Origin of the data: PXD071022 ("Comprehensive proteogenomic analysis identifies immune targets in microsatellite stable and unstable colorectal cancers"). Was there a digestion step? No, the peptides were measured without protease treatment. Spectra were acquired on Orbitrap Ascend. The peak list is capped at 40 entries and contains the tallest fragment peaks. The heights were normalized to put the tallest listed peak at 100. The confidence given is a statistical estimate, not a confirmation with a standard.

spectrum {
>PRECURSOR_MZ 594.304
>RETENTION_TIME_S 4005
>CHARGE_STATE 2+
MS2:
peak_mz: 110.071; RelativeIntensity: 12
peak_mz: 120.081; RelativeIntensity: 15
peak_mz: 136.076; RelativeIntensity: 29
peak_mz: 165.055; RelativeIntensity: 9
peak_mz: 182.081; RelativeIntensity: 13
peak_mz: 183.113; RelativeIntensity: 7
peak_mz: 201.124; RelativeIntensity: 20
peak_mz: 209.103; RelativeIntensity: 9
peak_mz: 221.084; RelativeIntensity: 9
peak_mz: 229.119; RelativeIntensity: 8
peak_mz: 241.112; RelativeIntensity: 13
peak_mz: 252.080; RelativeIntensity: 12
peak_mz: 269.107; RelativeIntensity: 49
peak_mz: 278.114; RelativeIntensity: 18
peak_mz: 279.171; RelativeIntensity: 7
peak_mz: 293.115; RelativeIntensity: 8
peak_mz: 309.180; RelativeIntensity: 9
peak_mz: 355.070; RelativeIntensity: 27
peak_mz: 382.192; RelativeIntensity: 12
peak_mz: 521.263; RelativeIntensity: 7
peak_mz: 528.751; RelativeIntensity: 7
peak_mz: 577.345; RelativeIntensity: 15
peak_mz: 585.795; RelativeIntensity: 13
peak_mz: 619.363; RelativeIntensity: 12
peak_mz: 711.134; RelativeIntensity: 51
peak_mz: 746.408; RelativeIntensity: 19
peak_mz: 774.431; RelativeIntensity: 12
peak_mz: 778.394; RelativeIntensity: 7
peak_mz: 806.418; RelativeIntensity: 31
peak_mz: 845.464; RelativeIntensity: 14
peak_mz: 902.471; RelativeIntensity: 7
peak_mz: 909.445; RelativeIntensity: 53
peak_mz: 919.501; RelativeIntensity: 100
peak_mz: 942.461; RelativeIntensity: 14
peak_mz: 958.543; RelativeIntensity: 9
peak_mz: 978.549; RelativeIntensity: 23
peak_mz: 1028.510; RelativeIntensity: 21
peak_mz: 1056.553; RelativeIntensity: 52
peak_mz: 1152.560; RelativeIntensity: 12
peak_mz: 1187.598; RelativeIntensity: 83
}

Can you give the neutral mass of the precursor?
Neutral mass: 1186.593 Da; formula: (m/z − 1.00728) × 2.

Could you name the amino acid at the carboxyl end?
That is leucine or isoleucine (L/I).

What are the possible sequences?
MHLDRQQFL (prob. 0.99)

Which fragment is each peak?
- y2 +FL, 279.17
- y6, 806.42
- y7 +L, 919.50
- y8 +H, 1056.55
- b2 +MH, 269.11
- b3 +L, 382.19
- b7, 909.45
- b8++ +F, 528.75
- y7-NH3, 902.47
- a2, 241.11
- prec-NH3++, 585.80
- prec, 1187.60
- internal-LD-CO, 201.12
- internal-LD, 229.12
- H immonium, 110.07
- F immonium, 120.08

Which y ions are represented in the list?
y2, y6, y7 and y8.